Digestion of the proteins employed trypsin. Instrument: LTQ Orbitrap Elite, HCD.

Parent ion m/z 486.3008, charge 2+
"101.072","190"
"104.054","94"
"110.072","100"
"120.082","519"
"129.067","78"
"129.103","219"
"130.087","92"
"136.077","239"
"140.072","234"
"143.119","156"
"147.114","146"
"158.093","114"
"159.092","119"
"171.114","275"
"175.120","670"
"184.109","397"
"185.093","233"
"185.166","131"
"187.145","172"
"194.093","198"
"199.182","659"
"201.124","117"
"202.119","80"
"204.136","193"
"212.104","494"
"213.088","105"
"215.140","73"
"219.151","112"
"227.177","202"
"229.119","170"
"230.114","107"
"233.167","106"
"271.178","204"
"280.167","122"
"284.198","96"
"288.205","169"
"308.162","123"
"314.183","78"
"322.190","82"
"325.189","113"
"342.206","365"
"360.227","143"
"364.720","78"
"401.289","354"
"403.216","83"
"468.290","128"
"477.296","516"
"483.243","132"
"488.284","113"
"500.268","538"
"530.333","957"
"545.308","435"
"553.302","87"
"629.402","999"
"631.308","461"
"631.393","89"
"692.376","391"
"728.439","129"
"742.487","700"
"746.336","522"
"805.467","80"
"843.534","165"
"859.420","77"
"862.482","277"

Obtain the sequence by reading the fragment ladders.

Converting the precursor at m/z 486.3008 (2+) to neutral mass gives 970.587 Da.

From the C-terminus, the y series, with water plus one proton (19.018) as its origin:
y1 175.120: +156.102 = R
y2 288.205: +113.085 = L/I
y3 401.289: +113.084 = L/I
y4 530.333: +129.044 = E
y5 629.402: +99.069 = V
y6 742.487: +113.085 = L/I
y7 843.534: +101.047 = T
Mass difference, last y ion to MH+: 128.06 = Q

The peptide matched here is QTIVEILR; its mass is calculated as 970.581 Da. Note that the steps do not separate L from I.

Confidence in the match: 0.99
What each peak is: 101.072 [a1] | 158.093 [y1-NH3] | 175.120 [y1] | 202.119 [a2] | 212.104 [b2-H2O] | 213.088 [b2-NH3] | 230.114 [b2] | 271.178 [y2-NH3] | 288.205 [y2] | 325.189 [b3-H2O] | 401.289 [y3] | 477.296 [precursor-H2O++] | 530.333 [y4] | 553.302 [b5-H2O] | 629.402 [y5] | 742.487 [y6] | 843.534 [y7]
Probable second peptide in the scan: LLDMPPMR [z=2] - 227.177 [b2] | 342.206 [b3] | 403.216 [y3] | 500.268 [y4] | 631.308 [y5] | 746.336 [y6] | 859.420 [y7]